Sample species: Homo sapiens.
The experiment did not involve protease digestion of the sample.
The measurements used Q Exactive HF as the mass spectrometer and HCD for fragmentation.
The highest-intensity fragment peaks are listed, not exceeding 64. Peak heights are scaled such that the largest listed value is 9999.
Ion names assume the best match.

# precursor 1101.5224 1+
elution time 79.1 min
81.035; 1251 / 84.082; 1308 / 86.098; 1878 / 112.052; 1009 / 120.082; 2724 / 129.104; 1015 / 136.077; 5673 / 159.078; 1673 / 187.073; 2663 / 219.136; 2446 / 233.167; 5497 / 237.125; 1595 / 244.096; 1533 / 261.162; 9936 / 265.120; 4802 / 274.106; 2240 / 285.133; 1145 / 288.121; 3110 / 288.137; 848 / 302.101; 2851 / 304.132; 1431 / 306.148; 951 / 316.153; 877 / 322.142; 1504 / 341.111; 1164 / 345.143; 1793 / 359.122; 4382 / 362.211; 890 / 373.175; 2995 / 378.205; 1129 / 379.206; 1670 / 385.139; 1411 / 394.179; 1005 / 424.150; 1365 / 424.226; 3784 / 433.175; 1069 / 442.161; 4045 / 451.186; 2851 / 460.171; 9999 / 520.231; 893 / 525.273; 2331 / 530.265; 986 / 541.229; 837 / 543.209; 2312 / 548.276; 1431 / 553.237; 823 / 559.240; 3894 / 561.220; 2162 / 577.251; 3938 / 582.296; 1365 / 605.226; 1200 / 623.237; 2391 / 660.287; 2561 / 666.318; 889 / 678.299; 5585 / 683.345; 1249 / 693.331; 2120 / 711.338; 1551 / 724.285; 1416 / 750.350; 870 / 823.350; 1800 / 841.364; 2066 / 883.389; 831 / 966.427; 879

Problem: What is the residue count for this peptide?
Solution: The peptide is 10 residues long.

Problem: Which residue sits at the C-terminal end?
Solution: Valine, symbol V.

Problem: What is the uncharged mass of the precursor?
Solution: Taking the proton mass 1.00728 off the m/z and then multiplying by 1 gives 1100.515 Da.

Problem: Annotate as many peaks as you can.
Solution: 219.136 -> y2, 520.231 -> y5, 577.251 -> y6, 678.299 -> y7, 841.364 -> y8, 261.162 -> b2, 424.226 -> b3, 525.273 -> b4, 582.296 -> b5, 711.338 -> b6, 883.389 -> b8, 316.153 -> y3-H2O, 373.175 -> y4-H2O, 559.240 -> y6-H2O, 660.287 -> y7-H2O, 823.350 -> y8-H2O, 693.331 -> b6-H2O, 750.350 -> b7-H2O, 966.427 -> b9-H2O, 233.167 -> a2, 683.345 -> a6, 159.078 -> int TG, 187.073 -> int GE, 237.125 -> int YT-CO, 244.096 -> int GEG, 265.120 -> int YT, 274.106 -> int GDT, 288.121 -> int TGE, 302.101 -> int EGD, 304.132 -> int YTG-H2O, 322.142 -> int YTG, 345.143 -> int TGEG, 359.122 -> int GEGD, 378.205 -> int LYT, 451.186 -> int YTGE, 86.098 -> imm. L/I, 120.082 -> imm. F, 136.077 -> imm. Y

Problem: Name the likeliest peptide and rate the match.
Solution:
1) FLYTGEGDTV	99%

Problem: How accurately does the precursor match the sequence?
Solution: Referenced to the computed m/z of 1101.5099, the error is +11.4 ppm.

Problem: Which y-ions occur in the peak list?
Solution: y2, y5, y6, y7 and y8.

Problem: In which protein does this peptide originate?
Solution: E3 ubiquitin-protein ligase XIAP (XIAP, P98170), residues 52 to 61.

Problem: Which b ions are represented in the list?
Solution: b2, b3, b4, b5, b6 and b8.